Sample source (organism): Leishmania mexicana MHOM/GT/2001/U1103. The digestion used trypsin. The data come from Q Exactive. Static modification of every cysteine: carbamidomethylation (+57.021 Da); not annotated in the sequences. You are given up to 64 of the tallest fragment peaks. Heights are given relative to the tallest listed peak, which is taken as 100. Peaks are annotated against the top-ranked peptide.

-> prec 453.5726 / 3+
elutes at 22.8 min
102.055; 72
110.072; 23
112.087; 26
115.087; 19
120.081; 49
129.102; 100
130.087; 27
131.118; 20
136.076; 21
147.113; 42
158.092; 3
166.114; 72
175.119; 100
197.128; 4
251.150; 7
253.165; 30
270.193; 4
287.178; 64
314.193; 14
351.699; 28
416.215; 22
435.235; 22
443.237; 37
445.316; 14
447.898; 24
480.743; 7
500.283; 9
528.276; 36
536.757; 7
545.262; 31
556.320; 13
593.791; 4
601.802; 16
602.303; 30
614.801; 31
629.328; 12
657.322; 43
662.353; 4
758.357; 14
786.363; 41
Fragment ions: y1+ at 175.119, y2++ at 166.114, y4++ at 287.178, y5++ at 351.699, y6++ at 416.215, y7++ at 480.743, y8++ at 545.262, b2+ at 270.193, b4+ at 528.276, b5+ at 657.322, b6+ at 786.363, y1-NH3+ at 158.092, y2-NH3+ at 314.193, y3-NH3+ at 443.237, y4-NH3+ at 556.320, y9-NH3++ at 614.801, b2-NH3+ at 253.165, a4+ at 500.283, a5+ at 629.328, precursor-NH3+++ at 447.898, E immonium at 102.055, R-NH3 immonium at 112.087
Proposed peptide: LREEEELERR, 99%
PTMs: none
Theoretical neutral mass: 1357.6950 Da
Backbone bonds with an ion: 7 of 9
Protein: Uncharacterized protein (LMXM_23_0640, E9AW79)
Protein positions: 231-240
Observed mass: 1357.696 Da
Order not shown by the fragments: L1-R2, L7-E8